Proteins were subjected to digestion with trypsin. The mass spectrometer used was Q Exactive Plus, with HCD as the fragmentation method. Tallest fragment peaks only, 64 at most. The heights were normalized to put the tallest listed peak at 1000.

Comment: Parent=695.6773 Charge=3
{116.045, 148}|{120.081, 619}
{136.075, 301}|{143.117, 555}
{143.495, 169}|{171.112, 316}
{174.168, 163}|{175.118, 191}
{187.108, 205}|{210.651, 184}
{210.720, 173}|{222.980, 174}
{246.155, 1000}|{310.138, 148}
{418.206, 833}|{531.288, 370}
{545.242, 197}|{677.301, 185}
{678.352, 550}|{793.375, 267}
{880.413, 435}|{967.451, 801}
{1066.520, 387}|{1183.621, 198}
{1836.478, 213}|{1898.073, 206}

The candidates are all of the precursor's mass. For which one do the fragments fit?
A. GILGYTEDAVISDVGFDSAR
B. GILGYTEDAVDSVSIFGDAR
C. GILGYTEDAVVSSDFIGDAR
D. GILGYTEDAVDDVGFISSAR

Answer: C
Matched ions (b and y): 4 for A, 6 for B, 10 for C and 4 for D.

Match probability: 99%
What each peak is:
120.081 immonium F
136.075 immonium Y
143.117 a2+
171.112 b2+
175.118 y1+
187.108 internal VS
246.155 y2+
418.206 y4+
531.288 y5+
678.352 y6+
793.375 y7+
880.413 y8+
967.451 y9+
1066.520 y10+